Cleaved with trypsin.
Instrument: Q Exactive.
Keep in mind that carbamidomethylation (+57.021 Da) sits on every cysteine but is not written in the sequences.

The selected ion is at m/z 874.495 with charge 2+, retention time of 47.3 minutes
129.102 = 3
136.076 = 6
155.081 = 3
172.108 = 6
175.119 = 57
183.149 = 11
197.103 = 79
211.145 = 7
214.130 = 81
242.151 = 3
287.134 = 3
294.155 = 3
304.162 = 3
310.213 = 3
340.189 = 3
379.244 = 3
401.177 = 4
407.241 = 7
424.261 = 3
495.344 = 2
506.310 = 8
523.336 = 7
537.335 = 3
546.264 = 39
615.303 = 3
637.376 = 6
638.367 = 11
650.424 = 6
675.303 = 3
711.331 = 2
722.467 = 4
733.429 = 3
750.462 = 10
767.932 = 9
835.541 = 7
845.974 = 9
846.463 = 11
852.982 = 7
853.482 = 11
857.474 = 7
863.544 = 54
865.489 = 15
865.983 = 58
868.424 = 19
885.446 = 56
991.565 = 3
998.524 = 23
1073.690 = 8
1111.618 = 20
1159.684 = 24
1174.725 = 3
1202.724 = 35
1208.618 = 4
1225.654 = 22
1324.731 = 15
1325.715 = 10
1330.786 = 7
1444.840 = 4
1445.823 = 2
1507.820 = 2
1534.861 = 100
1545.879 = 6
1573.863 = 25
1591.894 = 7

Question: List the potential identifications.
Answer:
1) GRPIVNLLPLEQNER [0.99]

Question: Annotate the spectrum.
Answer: 175.119 = y1+ | 183.149 = int. PI-CO | 197.103 = b2-NH3+ | 211.145 = int. PI | 214.130 = b2+ | 287.134 = y2-NH3+ | 294.155 = b3-NH3+ | 304.162 = y2+ | 310.213 = int. PIV | 340.189 = int. PLE | 401.177 = y3-NH3+ | 407.241 = b4-NH3+ | 424.261 = b4+ | 495.344 = a5+ | 506.310 = b5-NH3+ | 523.336 = b5+ | 537.335 = b10++ | 546.264 = y4+ | 637.376 = b6+ | 650.424 = int. PIVNLL | 675.303 = y5+ | 711.331 = int. PLEQNE | 722.467 = a7+ | 733.429 = b7-NH3+ | 750.462 = b7+ | 767.932 = y13++ | 835.541 = a8+ | 845.974 = y14++ | 846.463 = y14++ iso1 | 863.544 = b8+ | 865.489 = prec-H2O++ | 865.983 = prec-NH3++ | 868.424 = y7-NH3+ | 885.446 = y7+ | 998.524 = y8+ | 1073.690 = b10+ | 1111.618 = y9+ | 1174.725 = a11+ | 1202.724 = b11+ | 1208.618 = y10-NH3+ | 1225.654 = y10+ | 1324.731 = y11+ | 1325.715 = y11+ iso1 | 1330.786 = b12+ | 1444.840 = b13+ | 1445.823 = b13+ iso1 | 1534.861 = y13+ | 1545.879 = a14+ | 1573.863 = b14+